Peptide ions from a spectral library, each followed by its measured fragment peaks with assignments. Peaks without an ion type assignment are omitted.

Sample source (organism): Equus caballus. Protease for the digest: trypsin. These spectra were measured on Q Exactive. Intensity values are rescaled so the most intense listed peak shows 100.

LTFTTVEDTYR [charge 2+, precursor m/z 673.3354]
120.081 100 immonium F
173.128 3 int. TV-CO
175.118 15 y1
183.112 7 int. TV-H2O
185.091 7 int. TT-H2O
187.143 37 a2
197.128 23 b2-H2O
201.123 5 int. TV
203.102 3 int. TT
215.138 35 b2
221.128 30 int. TF-CO
231.112 10 int. TF-H2O
249.122 20 int. TF
321.154 2 y2-NH3
332.160 16 int. TFT-H2O
338.181 5 y2
344.195 21 b3-H2O
350.170 3 int. TFT
433.205 3 y7-H2O²⁺
439.228 79 y3
554.255 42 y4
557.265 4 y9-H2O²⁺
607.786 3 y10-H2O²⁺
665.286 6 y5-H2O
683.297 55 y5
782.366 43 y6
883.413 57 y7
966.446 3 y8-H2O
984.459 50 y8
1113.516 6 y9-H2O
1131.530 39 y9
1232.579 9 y10
Confidence: near certain

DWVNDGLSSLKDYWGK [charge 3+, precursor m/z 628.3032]
129.102 12 y1-H2O
130.086 5 y1-NH3
136.075 2 immonium Y
147.112 9 y1
159.091 17 immonium W
186.123 6 y2-H2O
202.081 2 int. ND-CO
204.134 28 y2
214.118 7 int. VN
230.076 19 int. ND
258.144 2 int. GLS
274.118 100 a2
284.102 26 b2-H2O
286.138 2 int. DGL
287.098 16 int. NDG
302.113 60 b2
329.144 4 int. VND
386.166 4 int. VNDG
390.212 10 y3
400.181 5 int. NDGL
542.275 6 y9²⁺
553.276 11 y4
668.302 10 y5
676.333 2 y12-NH3²⁺
684.841 10 y12²⁺
732.858 2 y13-H2O²⁺
733.354 5 y13-NH3²⁺
741.863 26 y13²⁺
747.350 2 b13²⁺
782.391 2 y14-H2O²⁺
782.888 3 y14-NH3²⁺
791.397 25 y14²⁺
796.397 9 y6
909.482 4 y7
996.512 8 y8
1083.544 22 y9
1196.630 2 y10
1253.649 4 y11
1368.676 3 y12
Confidence: near certain

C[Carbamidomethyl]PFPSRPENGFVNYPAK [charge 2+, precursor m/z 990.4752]
120.081 10 immonium F
129.102 12 y1-H2O
130.086 6 y1-NH3
133.042 2 a1
136.075 12 immonium Y
141.102 5 int. PA-CO
147.112 18 y1
169.097 8 int. PA
214.118 2 int. VN
218.149 10 y2
230.096 2 a2
258.090 6 b2
261.123 2 int. YP
297.191 7 y3-H2O
315.202 100 y3
332.159 2 int. FPS
405.157 29 b3
478.265 17 y4
575.281 4 y5-NH3
592.307 11 y5
645.289 5 b11²⁺
686.313 2 b12-NH3²⁺
691.376 3 y6
694.823 12 b12²⁺
742.839 5 b13-H2O²⁺
745.344 5 b6
751.844 23 b13²⁺
788.397 6 y14²⁺
833.376 10 b14²⁺
833.877 12 b14²⁺ M+1
861.932 7 y15²⁺
917.421 2 b16²⁺
971.433 4 b8
981.468 10 prec-H2O²⁺
981.960 37 prec-NH3²⁺
1235.594 3 y11
1261.576 2 a11
1262.585 2 a11 M+1
1289.564 3 b11
1360.639 7 a12
1388.639 15 b12
1474.689 2 a13
1475.689 2 a13 M+1
1502.678 17 b13
1575.782 5 y14
1576.787 6 y14 M+1
1637.753 19 a14
1665.745 31 b14
Confidence: near certain

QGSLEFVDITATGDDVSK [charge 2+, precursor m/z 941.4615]
129.102 30 y1-H2O
147.112 10 y1
186.087 55 b2
201.123 9 int. SL
234.145 44 y2
255.108 39 b3-H2O
273.119 31 b3
368.192 10 b4-H2O
369.176 48 b4-NH3
386.204 11 b4
448.240 18 y4
497.235 32 b5-H2O
498.219 90 b5-NH3
515.245 16 b5
620.291 54 y6
644.303 11 b6-H2O
645.288 13 b6-NH3
721.334 37 y7
743.370 11 b7-H2O
792.370 50 y8
893.419 79 y9
932.455 60 prec-H2O²⁺
971.476 10 b9-H2O
1006.500 34 y10
1121.533 100 y11
1220.596 55 y12
1367.660 64 y13
1496.699 39 y14
Confidence: near certain